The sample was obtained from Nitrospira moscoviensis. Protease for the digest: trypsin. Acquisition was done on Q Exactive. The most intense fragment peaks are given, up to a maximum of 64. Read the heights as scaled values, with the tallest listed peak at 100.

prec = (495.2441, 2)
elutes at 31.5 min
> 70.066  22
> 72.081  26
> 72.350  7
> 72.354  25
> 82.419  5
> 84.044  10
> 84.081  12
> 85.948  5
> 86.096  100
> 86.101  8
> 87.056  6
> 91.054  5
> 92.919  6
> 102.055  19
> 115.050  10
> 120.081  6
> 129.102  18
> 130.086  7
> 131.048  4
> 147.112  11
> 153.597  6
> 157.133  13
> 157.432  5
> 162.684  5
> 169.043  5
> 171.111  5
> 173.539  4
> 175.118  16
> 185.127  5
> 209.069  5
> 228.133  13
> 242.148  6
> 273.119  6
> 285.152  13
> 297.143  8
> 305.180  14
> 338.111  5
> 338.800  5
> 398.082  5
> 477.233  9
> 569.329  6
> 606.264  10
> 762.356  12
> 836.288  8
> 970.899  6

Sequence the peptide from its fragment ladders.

Converting the precursor at m/z 495.2441 (2+) to neutral mass gives 988.474 Da.

Take water plus a proton (19.018) as the start and read the y series from the C-terminus:
y1 147.112: +128.094 = K
y3 305.180: +158.068 = a gap that could be A + S, or G + T
y5 477.233: +172.053 = a gap that could be D + G
y6 606.264: +129.031 = E
y 762.356: +156.092 = a gap that could be R, or G + V
From the final y ion to the whole peptide (MH+): 227.12 = a gap that could be A + R, or L/I + N, or Q + V

The b series goes from the N-terminus, and its starting value is a proton (1.007):
b 115.050: +114.043 = perhaps N, or G + G
b 228.133: +113.083 = L/I
b 285.152: +57.019 = G

Across the two ladders, b 285.152 to the complement of y 606.264: 99.07 = V

Partial sequence: (114.043 Da)LGVE(172.053 Da)(158.068 Da)K. L = Leu or Ile.

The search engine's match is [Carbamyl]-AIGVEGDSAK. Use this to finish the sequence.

[Carbamyl]-A weighs 114.043, for the gap of 114.043.
GD weighs 172.048, for the gap of 172.053.
SA weighs 158.069, for the gap of 158.068.
The whole peptide comes to 988.483 Da, against 988.474 measured.

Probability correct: 85%
Explained peaks:
| m/z | ion |
|---|---|
| 72.08 | imm(V) |
| 84.04 | imm(E-H2O) |
| 84.08 | imm(K-NH3) |
| 86.10 | imm(L/I) |
| 87.06 | a1 |
| 102.06 | imm(E) |
| 115.05 | b1 |
| 129.10 | y1-H2O |
| 130.09 | y1-NH3 |
| 147.11 | y1 |
| 171.11 | internal IG |
| 228.13 | b2 |
| 285.15 | b3 |
| 305.18 | y3 |
| 477.23 | y5 |
| 606.26 | y6 |
| 762.36 | y8 |